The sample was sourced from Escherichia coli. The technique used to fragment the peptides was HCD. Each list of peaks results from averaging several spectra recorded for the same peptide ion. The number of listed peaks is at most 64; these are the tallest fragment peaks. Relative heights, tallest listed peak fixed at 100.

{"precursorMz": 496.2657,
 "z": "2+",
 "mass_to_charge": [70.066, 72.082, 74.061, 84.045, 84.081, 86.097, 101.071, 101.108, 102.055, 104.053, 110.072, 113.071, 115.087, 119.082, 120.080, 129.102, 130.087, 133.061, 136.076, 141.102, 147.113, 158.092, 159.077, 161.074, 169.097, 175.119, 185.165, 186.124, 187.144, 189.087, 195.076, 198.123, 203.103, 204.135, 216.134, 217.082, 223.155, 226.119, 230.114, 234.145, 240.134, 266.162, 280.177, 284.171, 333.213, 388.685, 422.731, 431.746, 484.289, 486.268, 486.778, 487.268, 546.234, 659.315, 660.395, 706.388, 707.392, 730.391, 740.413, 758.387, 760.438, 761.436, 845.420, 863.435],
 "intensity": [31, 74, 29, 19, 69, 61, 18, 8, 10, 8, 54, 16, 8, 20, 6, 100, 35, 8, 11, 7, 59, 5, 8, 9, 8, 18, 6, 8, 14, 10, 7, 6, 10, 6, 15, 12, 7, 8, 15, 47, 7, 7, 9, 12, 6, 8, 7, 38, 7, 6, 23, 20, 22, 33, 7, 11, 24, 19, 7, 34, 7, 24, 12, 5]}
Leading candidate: ERMEIVSK (99%)
Monoisotopic mass: 990.5168 Da
Share of listed intensity explained: 55%
Protein: Oxidoreductase YdhF (ydhF, P76187)
Location: 76-83
Order not shown by the fragments: R2-E4
Peak annotations: 72.082 immonium V, 84.045 immonium E-H2O, 84.081 immonium K-NH3, 86.097 immonium L/I, 101.108 immonium K, 102.055 a1, 104.053 immonium M, 129.102 y1-H2O, 130.087 y1-NH3, 147.113 y1, 216.134 y2-H2O, 234.145 y2, 333.213 y3, 431.746 y7++, 546.234 b4, 659.315 b5, 730.391 a6, 758.387 b6, 845.420 b7